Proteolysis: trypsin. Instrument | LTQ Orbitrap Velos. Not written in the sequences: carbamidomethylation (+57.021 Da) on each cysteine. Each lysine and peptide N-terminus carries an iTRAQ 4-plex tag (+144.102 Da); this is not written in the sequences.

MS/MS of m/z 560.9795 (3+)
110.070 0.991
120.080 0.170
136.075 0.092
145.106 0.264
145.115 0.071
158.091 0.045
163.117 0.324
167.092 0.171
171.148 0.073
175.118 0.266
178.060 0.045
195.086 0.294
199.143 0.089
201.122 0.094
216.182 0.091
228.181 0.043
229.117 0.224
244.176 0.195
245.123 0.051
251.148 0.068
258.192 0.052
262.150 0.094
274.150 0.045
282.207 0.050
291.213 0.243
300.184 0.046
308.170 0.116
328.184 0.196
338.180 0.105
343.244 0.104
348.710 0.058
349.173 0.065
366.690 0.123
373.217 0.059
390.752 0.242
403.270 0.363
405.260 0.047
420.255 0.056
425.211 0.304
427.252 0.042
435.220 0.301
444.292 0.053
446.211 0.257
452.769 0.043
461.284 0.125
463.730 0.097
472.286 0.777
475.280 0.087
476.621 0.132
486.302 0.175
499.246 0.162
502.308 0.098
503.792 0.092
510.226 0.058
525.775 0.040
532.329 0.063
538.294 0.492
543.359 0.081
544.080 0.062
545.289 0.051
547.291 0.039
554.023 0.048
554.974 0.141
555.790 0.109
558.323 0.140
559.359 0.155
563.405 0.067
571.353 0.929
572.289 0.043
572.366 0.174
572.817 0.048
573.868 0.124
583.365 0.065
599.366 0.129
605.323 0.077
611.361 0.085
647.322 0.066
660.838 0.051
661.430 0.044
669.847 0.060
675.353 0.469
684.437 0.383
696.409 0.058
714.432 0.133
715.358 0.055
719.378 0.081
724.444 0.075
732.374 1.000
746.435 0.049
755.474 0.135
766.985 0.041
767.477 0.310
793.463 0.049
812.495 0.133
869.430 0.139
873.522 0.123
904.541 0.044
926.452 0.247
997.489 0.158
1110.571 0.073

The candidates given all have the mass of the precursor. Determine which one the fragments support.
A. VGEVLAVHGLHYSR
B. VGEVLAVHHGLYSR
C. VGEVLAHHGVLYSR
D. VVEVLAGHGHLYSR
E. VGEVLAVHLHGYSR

Option D: VVEVLAGHGHLYSR.

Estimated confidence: 0.99
Peak annotations: 110.070 = imm H; 136.075 = imm Y; 158.091 = y1-NH3; 167.092 = GH-CO internal; 175.118 = y1; 195.086 = GH internal; 201.122 = VE-CO internal; 216.182 = a1; 229.117 = VE internal; 244.176 = b1; 245.123 = y2-NH3; 251.148 = HL internal; 262.150 = y2; 308.170 = GHL internal; 328.184 = VEV internal; 338.180 = y5++; 343.244 = b2; 366.690 = y6++; 425.211 = y3; 435.220 = y7++; 444.292 = a3; 463.730 = y8++; 472.286 = b3; 475.280 = b8++; 499.246 = y9++; 503.792 = b9++; 538.294 = y4; 543.359 = a4; 554.974 = prec-H2O+++; 555.790 = y10++; 571.353 = b4; 605.323 = y11++; 660.838 = y12-H2O++; 669.847 = y12++; 675.353 = y5; 684.437 = b5; 719.378 = y13++; 732.374 = y6; 755.474 = b6; 812.495 = b7; 869.430 = y7; 926.452 = y8; 997.489 = y9; 1110.571 = y10